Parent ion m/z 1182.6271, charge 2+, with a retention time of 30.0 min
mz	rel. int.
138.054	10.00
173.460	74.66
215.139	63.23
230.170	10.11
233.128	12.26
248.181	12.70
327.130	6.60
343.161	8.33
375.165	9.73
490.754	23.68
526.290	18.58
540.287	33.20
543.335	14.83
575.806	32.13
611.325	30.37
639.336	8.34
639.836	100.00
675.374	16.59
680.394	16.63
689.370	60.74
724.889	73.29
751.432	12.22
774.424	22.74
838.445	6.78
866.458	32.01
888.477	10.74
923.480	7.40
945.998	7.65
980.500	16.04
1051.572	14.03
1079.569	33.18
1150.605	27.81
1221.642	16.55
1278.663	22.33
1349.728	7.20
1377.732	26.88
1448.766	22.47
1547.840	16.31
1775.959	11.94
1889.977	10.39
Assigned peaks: 215.139 = y2 +PV, 543.335 = b3 +[TMT6plex]-AIE, 680.394 = b4 +H, 751.432 = b5 +A, 866.458 = b6 +D, 923.480 = b7 +G, 980.500 = b8 +G, 1079.569 = b9 +V, 1150.605 = b10 +A, 1221.642 = b11 +A, 611.325 = b11^2, 1278.663 = b12 +G, 639.836 = b12^2, 1377.732 = b13 +V, 689.370 = b13^2, 1448.766 = b14 +A, 724.889 = b14^2, 1547.840 = b15 +V, 774.424 = b15^2, 1775.959 = b17 +LD, 888.477 = b17^2, 1889.977 = b18 +N, 1051.572 = a9, 327.130 = int. DNP, 343.161 = int. LDN, 375.165 = int. NPY, 230.170 = intact tag
Likeliest peptide: [TMT6plex]-AIEHADGGVAAGVAVLDNPYPV
Posterior probability: 99%
Monoisotopic mass: 2363.2324 Da
Precursor mass error: +3.1 ppm
Cleavages seen: 16 of 21
Organism: Homo sapiens
Neutral mass: 2363.240 Da
Order not shown by the fragments: A1-E3, L16-D17, P19-Y20, P21-V22

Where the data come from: Sample: Homo sapiens. Sample details: material: sperm from semen; clinical group: normal. Enzymatic digestion was performed using trypsin. The fragmentation method was HCD, and the measurements were made on Orbitrap Fusion.